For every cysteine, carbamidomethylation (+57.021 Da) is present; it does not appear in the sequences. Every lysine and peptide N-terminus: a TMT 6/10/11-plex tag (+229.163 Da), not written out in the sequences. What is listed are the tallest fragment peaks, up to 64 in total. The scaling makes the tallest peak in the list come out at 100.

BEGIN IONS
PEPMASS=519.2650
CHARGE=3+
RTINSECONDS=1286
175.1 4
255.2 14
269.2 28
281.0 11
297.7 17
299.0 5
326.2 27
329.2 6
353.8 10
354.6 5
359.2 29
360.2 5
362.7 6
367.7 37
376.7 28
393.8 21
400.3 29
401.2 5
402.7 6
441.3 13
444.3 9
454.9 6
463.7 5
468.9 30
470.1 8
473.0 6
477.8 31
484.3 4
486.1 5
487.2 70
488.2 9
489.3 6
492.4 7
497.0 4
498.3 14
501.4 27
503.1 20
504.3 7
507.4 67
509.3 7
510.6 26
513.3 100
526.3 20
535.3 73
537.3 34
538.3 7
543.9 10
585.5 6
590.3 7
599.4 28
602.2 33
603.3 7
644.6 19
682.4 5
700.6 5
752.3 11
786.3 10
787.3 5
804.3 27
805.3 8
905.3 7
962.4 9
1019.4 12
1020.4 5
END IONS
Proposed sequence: VAHGGTW[Oxidation]DQPSR, 90%
Theoretical neutral mass: 1554.7742 Da
Mass error: -0.7 ppm
Intensity explained: 76%
Bond coverage: 10 of 11
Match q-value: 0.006
Taxon: Mus musculus
Precursor neutral mass: 1554.773 Da
Order not shown by the fragments: P10-S11
Ions assigned: y1 175.1, b3++ 269.2, b4++ 297.7, b5++ 326.2, b1 329.2, y3 359.2, y3 isotope 360.2, b6-H2O++ 367.7, b6++ 376.7, y6-H2O++ 393.8, b2 400.3, b2 isotope 401.2, y6++ 402.7, y7-H2O++ 444.3, b7-H2O++ 468.9, b7++ 477.8, y4 487.2, y4 isotope 488.2, y9-H2O++ 501.4, a3 509.3, y9++ 510.6, precursor-H2O+++ 513.3, b8-H2O++ 526.3, b8++ 535.3, b3 537.3, b3 isotope 538.3, b9-H2O++ 590.3, b9++ 599.4, y5 602.2, y5 isotope 603.3, b6 752.3, y6-H2O 786.3, y6 804.3, y6 isotope 805.3, y7 905.3, y8 962.4, y9 1019.4, y9 isotope 1020.4

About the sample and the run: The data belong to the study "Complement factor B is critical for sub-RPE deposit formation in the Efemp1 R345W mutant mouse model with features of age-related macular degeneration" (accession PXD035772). Organism of origin: Mus musculus. The digest was prepared with trypsin. Mass spectrometer Orbitrap Fusion Lumos, fragmentation CID. Expect fragment mass errors of up to 0.5 m/z.